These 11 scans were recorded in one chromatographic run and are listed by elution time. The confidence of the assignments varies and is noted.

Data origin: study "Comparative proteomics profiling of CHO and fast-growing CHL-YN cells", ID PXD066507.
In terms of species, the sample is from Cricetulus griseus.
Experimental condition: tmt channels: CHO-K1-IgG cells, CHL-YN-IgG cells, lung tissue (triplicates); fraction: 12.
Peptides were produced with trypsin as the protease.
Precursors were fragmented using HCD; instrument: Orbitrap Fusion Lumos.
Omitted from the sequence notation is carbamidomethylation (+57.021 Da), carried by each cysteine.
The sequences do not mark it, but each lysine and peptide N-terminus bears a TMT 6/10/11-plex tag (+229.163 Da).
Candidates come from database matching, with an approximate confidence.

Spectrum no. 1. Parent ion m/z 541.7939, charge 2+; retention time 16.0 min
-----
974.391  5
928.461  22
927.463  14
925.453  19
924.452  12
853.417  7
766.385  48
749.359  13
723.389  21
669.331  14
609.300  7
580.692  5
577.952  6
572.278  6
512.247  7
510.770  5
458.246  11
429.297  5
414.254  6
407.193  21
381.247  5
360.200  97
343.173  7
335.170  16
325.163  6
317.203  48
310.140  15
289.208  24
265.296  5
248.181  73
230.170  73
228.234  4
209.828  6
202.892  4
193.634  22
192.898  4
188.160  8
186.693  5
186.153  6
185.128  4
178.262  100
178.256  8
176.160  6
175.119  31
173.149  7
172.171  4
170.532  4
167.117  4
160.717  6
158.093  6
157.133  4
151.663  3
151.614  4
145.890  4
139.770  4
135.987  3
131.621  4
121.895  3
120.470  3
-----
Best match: SPPPDGQR [very high, 98%]
Precursor mass error: +1.2 ppm
Share of listed intensity explained: 50%
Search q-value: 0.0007
Order taken from the database: P4-D5, G6-Q7
Assigned peaks: 158.093 -> y1-NH3 | 175.119 -> y1 | 230.170 -> whole tag | 289.208 -> a1 | 310.140 -> internal PPD | 317.203 -> b1 | 335.170 -> y6(2+) | 343.173 -> y3-NH3 | 360.200 -> y3 | 407.193 -> internal PPPD | 414.254 -> b2 | 572.278 -> y5 | 669.331 -> y6 | 723.389 -> b5 | 749.359 -> y7-NH3 | 766.385 -> y7

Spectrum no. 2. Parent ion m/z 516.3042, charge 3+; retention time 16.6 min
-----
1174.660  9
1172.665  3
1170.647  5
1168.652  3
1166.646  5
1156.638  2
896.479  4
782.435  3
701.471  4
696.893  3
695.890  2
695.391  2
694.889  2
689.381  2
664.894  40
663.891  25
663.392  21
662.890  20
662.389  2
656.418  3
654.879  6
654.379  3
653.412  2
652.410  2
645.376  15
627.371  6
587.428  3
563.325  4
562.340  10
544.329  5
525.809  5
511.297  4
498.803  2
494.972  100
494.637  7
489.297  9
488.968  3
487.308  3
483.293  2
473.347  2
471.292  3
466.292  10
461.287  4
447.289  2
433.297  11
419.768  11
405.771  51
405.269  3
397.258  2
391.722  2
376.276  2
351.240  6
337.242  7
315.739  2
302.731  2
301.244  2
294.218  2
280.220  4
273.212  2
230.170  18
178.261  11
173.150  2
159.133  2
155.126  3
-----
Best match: KNHM[Oxidation]EGK [high, 90%]
Precursor mass error: +0.1 ppm
Share of listed intensity explained: 38%
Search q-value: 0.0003
Order taken from the database: none
Assigned peaks: 230.170 -> whole tag | 294.218 -> b1(2+) | 351.240 -> b2(2+) | 376.276 -> y1 | 419.768 -> b3(2+) | 433.297 -> y2 | 494.972 -> p-CH4SO(3+) | 544.329 -> y3-H2O | 562.340 -> y3 | 587.428 -> b1 | 645.376 -> y4-CH4SO | 701.471 -> b2 | 782.435 -> y5-CH4SO | 896.479 -> y6-CH4SO

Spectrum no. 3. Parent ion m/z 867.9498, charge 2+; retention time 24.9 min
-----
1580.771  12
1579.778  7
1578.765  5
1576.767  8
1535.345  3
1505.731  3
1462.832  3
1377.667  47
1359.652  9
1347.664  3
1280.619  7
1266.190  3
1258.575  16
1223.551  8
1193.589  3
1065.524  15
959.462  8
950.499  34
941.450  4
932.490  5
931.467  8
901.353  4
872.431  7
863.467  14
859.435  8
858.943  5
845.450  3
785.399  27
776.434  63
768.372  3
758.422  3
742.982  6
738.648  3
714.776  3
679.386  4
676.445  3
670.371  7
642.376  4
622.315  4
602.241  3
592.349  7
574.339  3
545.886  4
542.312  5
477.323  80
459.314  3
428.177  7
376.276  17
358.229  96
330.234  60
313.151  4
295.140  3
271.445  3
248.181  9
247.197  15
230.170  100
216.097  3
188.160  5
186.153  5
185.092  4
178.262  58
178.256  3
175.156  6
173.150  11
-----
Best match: QPSQDSSPSDTK [very high, 99%]
Precursor mass error: +0.7 ppm
Share of listed intensity explained: 78%
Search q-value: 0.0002
Order taken from the database: none
Assigned peaks: 185.092 -> internal PS | 216.097 -> internal SQ | 230.170 -> whole tag | 295.140 -> internal PSQ-H2O | 313.151 -> internal PSQ | 330.234 -> a1 | 358.229 -> b1 | 376.276 -> y1 | 428.177 -> internal PSQD | 459.314 -> y2-H2O | 477.323 -> y2 | 542.312 -> b3 | 574.339 -> y3-H2O | 592.349 -> y3 | 602.241 -> internal PSQDSS | 642.376 -> a4 | 670.371 -> b4 | 679.386 -> y4 | 758.422 -> y5-H2O | 768.372 -> b5-NH3 | 776.434 -> y5 | 785.399 -> b5 | 845.450 -> y6-H2O | 858.943 -> p-H2O(2+) | 859.435 -> p-NH3(2+) | 863.467 -> y6 | 872.431 -> b6 | 931.467 -> a7 | 932.490 -> y7-H2O | 941.450 -> b7-H2O | 950.499 -> y7 | 959.462 -> b7 | 1065.524 -> y8 | 1193.589 -> y9 | 1258.575 -> b10 | 1280.619 -> y10 | 1359.652 -> y11-H2O | 1377.667 -> y11

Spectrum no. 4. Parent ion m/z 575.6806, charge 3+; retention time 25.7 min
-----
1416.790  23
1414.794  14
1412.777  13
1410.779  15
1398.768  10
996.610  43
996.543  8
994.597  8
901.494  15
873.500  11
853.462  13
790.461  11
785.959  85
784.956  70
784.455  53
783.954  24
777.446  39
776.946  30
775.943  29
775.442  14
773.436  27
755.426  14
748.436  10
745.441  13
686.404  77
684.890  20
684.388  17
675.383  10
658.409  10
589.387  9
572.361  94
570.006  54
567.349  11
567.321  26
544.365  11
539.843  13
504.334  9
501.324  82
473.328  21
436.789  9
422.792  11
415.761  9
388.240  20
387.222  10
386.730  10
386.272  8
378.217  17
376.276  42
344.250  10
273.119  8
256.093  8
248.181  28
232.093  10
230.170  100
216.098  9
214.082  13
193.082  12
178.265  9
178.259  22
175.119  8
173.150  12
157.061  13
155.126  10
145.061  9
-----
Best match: RKEYDAQK [high, 90%]
Precursor mass error: +0.6 ppm
Share of listed intensity explained: 18%
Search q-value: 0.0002
Order taken from the database: K2-E3, Y4-A6
Assigned peaks: 230.170 -> whole tag | 376.276 -> y1 | 386.272 -> b1 | 436.789 -> b3(2+) | 504.334 -> y2 | 567.321 -> b5-NH3(2+) | 570.006 -> p-NH3(3+) | 675.383 -> b7(2+) | 853.462 -> y5

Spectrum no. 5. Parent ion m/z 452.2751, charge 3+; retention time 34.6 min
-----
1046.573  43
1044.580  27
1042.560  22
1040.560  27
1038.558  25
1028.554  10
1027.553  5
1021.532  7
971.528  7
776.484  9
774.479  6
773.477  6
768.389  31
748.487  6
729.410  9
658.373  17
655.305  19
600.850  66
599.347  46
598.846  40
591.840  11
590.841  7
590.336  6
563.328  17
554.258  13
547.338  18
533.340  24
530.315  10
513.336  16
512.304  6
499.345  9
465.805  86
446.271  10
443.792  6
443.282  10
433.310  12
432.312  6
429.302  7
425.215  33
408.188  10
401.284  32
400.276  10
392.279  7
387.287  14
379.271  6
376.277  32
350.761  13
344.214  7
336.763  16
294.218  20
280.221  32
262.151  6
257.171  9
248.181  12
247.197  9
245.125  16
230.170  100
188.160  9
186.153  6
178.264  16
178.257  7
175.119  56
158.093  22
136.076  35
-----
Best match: KLTEYSR [very high, 99%]
Precursor mass error: +0.9 ppm
Share of listed intensity explained: 43%
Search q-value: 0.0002
Order taken from the database: none
Assigned peaks: 136.076 -> Imm-Y | 158.093 -> y1-NH3 | 175.119 -> y1 | 230.170 -> whole tag | 245.125 -> y2-NH3 | 262.151 -> y2 | 294.218 -> b1(2+) | 350.761 -> b2(2+) | 392.279 -> b3-H2O(2+) | 401.284 -> b3(2+) | 408.188 -> y3-NH3 | 425.215 -> y3 | 446.271 -> p-H2O(3+) | 465.805 -> b4(2+) | 547.338 -> b5(2+) | 554.258 -> y4 | 655.305 -> y5 | 768.389 -> y6

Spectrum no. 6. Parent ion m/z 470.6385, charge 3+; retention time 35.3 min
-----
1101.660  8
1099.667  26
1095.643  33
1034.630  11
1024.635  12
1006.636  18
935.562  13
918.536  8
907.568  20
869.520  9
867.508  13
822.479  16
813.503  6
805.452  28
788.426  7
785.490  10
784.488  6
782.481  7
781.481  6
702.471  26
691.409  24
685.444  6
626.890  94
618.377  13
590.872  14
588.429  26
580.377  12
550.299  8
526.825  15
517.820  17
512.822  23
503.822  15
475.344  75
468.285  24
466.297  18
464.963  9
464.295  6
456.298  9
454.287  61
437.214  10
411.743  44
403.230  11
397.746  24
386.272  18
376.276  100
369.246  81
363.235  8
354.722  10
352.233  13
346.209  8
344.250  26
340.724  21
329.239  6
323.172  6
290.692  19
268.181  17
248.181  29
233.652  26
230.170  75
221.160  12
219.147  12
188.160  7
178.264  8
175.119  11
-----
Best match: RPPQNLVK [very high, 99%]
Precursor mass error: +1.2 ppm
Share of listed intensity explained: 54%
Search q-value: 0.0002
Order taken from the database: none
Assigned peaks: 230.170 -> whole tag | 233.652 -> b2-NH3(2+) | 290.692 -> b3(2+) | 323.172 -> internal PPQ | 346.209 -> b4-NH3(2+) | 354.722 -> b4(2+) | 376.276 -> y1 | 386.272 -> b1 | 403.230 -> b5-NH3(2+) | 411.743 -> b5(2+) | 437.214 -> internal PPQN | 464.295 -> y6(2+) | 464.963 -> p-NH3(3+) | 466.297 -> b2-NH3 | 468.285 -> b6(2+) | 475.344 -> y2 | 512.822 -> y7(2+) | 517.820 -> b7(2+) | 550.299 -> internal PPQNL | 580.377 -> b3 | 588.429 -> y3 | 685.444 -> y4-NH3 | 691.409 -> b4-NH3 | 702.471 -> y4 | 805.452 -> b5-NH3 | 813.503 -> y5-NH3 | 822.479 -> b5 | 907.568 -> a6 | 918.536 -> b6-NH3 | 935.562 -> b6 | 1006.636 -> a7 | 1024.635 -> y7 | 1034.630 -> b7

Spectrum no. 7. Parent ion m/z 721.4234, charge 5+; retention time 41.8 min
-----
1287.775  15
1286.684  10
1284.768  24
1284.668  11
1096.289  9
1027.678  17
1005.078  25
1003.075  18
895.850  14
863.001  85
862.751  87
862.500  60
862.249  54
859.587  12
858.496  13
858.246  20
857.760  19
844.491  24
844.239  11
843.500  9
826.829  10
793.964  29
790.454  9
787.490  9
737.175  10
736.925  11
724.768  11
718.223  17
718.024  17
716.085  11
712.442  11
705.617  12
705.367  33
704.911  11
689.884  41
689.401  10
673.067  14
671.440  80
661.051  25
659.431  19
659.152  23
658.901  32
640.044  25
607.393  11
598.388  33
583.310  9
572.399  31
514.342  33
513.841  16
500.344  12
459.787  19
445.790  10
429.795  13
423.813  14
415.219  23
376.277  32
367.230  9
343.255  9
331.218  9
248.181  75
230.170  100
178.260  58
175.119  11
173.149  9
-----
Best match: TETKPSVTEKEVPSKEEQSPVK [high, 90%]
Precursor mass error: +0.4 ppm
Share of listed intensity explained: 25%
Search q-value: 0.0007
Order taken from the database: E2-K4, P5-E9, K10-E11, P13-E17, P20-V21
Assigned peaks: 230.170 -> whole tag | 331.218 -> b1 | 376.277 -> y1 | 459.787 -> b4(2+) | 572.399 -> y3 | 640.044 -> b11(3+) | 659.431 -> y4 | 673.067 -> b12(3+) | 718.024 -> p-NH3(5+) | 718.223 -> p-NH3(5+) 13C | 724.768 -> y13(3+) | 736.925 -> y9-NH3(2+) | 787.490 -> y5 | 793.964 -> y10(2+) | 843.500 -> y11(2+) | 895.850 -> y18(3+) | 1284.768 -> b8-H2O

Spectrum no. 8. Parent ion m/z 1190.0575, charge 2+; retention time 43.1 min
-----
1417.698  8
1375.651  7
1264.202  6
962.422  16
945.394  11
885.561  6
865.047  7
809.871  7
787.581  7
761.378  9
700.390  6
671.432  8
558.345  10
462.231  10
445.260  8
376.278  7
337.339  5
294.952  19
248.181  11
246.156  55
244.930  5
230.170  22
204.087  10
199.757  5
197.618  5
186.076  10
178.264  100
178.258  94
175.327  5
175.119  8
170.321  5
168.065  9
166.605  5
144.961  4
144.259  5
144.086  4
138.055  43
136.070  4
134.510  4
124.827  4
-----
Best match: GDRCEDLSVNQDLADTDAR [high, 90%]
Precursor mass error: +1.4 ppm
Share of listed intensity explained: 27%
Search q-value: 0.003
Order taken from the database: G1-D6, L7-N10, Q11-D12, L13-D15, T16-D17
Assigned peaks: 175.119 -> y1 | 230.170 -> whole tag | 246.156 -> y2 | 462.231 -> y4 | 761.378 -> y7 | 809.871 -> b12(2+) | 945.394 -> b6-NH3 | 962.422 -> b6 | 1375.651 -> b10 | 1417.698 -> y13

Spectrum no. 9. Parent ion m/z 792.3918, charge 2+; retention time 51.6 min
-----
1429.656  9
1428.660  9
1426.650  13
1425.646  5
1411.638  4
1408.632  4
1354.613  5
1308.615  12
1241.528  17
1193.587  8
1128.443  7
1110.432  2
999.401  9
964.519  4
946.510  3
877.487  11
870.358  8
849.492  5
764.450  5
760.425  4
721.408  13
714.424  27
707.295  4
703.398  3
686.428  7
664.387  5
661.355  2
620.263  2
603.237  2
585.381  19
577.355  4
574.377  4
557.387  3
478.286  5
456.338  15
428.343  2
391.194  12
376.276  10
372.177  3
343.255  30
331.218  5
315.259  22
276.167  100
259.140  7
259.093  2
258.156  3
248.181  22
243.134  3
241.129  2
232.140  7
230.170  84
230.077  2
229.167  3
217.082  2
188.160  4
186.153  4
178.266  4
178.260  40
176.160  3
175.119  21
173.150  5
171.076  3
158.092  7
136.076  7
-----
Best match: ILEEYSNDDTR [very high, 99%]
Precursor mass error: +0.8 ppm
Share of listed intensity explained: 70%
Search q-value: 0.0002
Order taken from the database: N7-D8
Assigned peaks: 136.076 -> Imm-Y | 158.092 -> y1-NH3 | 175.119 -> y1 | 217.082 -> internal DT | 230.077 -> internal ND | 230.170 -> whole tag | 243.134 -> internal LE | 258.156 -> y2-H2O | 259.093 -> internal EE | 259.140 -> y2-NH3 | 276.167 -> y2 | 315.259 -> a1 | 343.255 -> b1 | 372.177 -> internal LEE | 391.194 -> y3 | 428.343 -> a2 | 456.338 -> b2 | 557.387 -> a3 | 585.381 -> b3 | 603.237 -> y5-NH3 | 620.263 -> y5 | 686.428 -> a4 | 707.295 -> y6 | 714.424 -> b4 | 849.492 -> a5 | 870.358 -> y7 | 877.487 -> b5 | 946.510 -> b6-H2O | 964.519 -> b6 | 999.401 -> y8 | 1110.432 -> y9-H2O | 1128.443 -> y9 | 1193.587 -> b8 | 1241.528 -> y10 | 1308.615 -> b9

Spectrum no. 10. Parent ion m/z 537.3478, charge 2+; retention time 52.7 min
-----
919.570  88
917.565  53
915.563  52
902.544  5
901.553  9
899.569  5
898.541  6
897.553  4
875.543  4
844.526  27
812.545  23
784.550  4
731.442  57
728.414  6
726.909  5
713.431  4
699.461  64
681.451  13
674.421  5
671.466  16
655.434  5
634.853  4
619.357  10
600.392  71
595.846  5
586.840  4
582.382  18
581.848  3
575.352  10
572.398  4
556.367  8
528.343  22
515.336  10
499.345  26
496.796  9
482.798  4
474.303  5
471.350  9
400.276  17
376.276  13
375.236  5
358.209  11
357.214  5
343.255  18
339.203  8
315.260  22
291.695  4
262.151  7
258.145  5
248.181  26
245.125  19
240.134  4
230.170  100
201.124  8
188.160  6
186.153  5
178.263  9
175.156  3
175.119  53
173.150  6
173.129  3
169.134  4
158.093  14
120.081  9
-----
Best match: IGVTVLSR [moderate, 70%]; else LGVTVLSR [very low, 30%]
Mass alone cannot separate the I and L versions.
Assigned peaks under the best match: 158.093 -> y1-NH3 | 173.129 -> internal VT-CO | 175.119 -> y1 | 201.124 -> internal VT | 230.170 -> whole tag | 240.134 -> internal GVT-H2O | 245.125 -> y2-NH3 | 258.145 -> internal GVT | 262.151 -> y2 | 315.260 -> a1 | 343.255 -> b1 | 357.214 -> internal GVTV | 358.209 -> y3-NH3 | 375.236 -> y3 | 400.276 -> b2 | 471.350 -> a3 | 474.303 -> y4 | 499.345 -> b3 | 528.343 -> p-H2O(2+) | 572.398 -> a4 | 575.352 -> y5 | 582.382 -> b4-H2O | 600.392 -> b4 | 671.466 -> a5 | 674.421 -> y6 | 681.451 -> b5-H2O | 699.461 -> b5 | 713.431 -> y7-H2O | 731.442 -> y7 | 784.550 -> a6 | 812.545 -> b6 | 899.569 -> b7

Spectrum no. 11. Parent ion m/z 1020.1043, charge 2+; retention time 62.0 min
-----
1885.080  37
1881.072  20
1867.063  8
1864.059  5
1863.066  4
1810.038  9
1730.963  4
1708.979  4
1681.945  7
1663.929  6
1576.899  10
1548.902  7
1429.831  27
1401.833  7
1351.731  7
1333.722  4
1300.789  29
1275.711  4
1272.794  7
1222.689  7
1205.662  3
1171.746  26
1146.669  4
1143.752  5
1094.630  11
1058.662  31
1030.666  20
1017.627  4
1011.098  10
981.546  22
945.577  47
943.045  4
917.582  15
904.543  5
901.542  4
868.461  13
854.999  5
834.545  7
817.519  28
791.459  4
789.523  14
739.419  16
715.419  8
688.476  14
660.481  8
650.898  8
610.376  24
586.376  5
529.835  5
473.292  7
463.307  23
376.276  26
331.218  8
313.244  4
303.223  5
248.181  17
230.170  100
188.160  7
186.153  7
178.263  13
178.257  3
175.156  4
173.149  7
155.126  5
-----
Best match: TKEQILEEFSK [very high, 99%]
Precursor mass error: +1.1 ppm
Share of listed intensity explained: 75%
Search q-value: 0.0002
Order taken from the database: none
Assigned peaks: 230.170 -> whole tag | 303.223 -> a1 | 331.218 -> b1 | 376.276 -> y1 | 463.307 -> y2 | 529.835 -> b5(2+) | 586.376 -> b6(2+) | 610.376 -> y3 | 650.898 -> b7(2+) | 660.481 -> a2 | 688.476 -> b2 | 715.419 -> b8(2+) | 739.419 -> y4 | 789.523 -> a3 | 817.519 -> b3 | 854.999 -> y10(2+) | 868.461 -> y5 | 917.582 -> a4 | 945.577 -> b4 | 981.546 -> y6 | 1011.098 -> p-H2O(2+) | 1030.666 -> a5 | 1058.662 -> b5 | 1094.630 -> y7 | 1143.752 -> a6 | 1171.746 -> b6 | 1205.662 -> y8-NH3 | 1222.689 -> y8 | 1272.794 -> a7 | 1300.789 -> b7 | 1333.722 -> y9-H2O | 1351.731 -> y9 | 1401.833 -> a8 | 1429.831 -> b8 | 1548.902 -> a9 | 1576.899 -> b9 | 1663.929 -> b10 | 1708.979 -> y10